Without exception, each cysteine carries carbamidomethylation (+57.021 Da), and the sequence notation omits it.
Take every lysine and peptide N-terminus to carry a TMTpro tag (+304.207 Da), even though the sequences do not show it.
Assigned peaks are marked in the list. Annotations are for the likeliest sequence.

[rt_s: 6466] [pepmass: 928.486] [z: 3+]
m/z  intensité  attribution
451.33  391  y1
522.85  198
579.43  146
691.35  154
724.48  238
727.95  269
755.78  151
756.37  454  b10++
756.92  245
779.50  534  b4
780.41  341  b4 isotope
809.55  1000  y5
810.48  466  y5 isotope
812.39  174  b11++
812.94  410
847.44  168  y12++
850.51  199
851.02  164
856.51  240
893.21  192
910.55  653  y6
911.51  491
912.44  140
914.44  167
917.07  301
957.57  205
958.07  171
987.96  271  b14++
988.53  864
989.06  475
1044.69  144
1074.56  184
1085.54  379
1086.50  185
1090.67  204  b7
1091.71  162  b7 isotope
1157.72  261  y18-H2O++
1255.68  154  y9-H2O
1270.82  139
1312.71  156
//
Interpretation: FIDVPTLCEMLSYTPSSSK
P(correct): 90%
Calculated mass: 2782.4418 Da | Cleavages seen: 7 of 18 | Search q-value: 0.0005 | Protein: Mannose-6-phosphate isomerase (MPI, P34949) | Residues: 302-320 | Precursor neutral mass: 2782.436 Da

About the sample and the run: Source species: Homo sapiens. Sample conditions: material: cultured cells; mixed conditions: mesothelioma patient-derived cell lines 7T, 8T, 13T and healthy primary control cells. Digestion: trypsin. Instrument: Orbitrap Fusion Lumos; fragmentation: CID. Fragments were measured at unit resolution, so match them within 0.5 m/z.